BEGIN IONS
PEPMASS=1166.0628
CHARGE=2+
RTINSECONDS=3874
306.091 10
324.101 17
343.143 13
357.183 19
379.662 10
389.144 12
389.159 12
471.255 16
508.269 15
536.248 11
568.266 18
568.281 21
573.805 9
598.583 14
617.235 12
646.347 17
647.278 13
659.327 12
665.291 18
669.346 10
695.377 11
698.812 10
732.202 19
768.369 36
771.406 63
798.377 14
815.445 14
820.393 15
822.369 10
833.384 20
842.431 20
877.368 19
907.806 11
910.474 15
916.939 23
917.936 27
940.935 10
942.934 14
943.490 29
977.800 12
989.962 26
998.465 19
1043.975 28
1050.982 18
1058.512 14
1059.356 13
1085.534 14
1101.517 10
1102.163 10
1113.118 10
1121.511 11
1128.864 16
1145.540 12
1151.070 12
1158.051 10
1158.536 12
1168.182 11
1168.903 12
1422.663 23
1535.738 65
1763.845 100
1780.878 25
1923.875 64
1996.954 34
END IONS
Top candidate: GFPIDQLATDSNYLEVC[Carbamidomethyl]YIL (confidence 85%)
Formula: C106H159N23O34S | Share of listed intensity explained: 33% | Backbone bonds with an ion: 9 of 19 | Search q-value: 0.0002 | Protein's organism: Escherichia coli
Peak assignments:
* 1763.845 = b(16)
* 1535.738 = b(14)
* 1923.875 = b(17)
* 771.406 = b(7)
* 943.490 = b(9)
* 1422.663 = b(13)
* 568.281 = y(4)
* 842.431 = b(8)
* 1058.512 = b(10)
* 1145.540 = b(11)

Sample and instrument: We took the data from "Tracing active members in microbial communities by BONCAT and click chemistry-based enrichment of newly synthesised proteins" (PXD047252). The study's record names Saccharomyces cerevisiae and Escherichia coli str. K-12 substr. W3110. Sample details: extract: newly synthesised protein eluate (amino acid-blocked streptavidin beads). The peptides come from proteins digested with trypsin. The data come from Bruker Daltonics timsTOF series.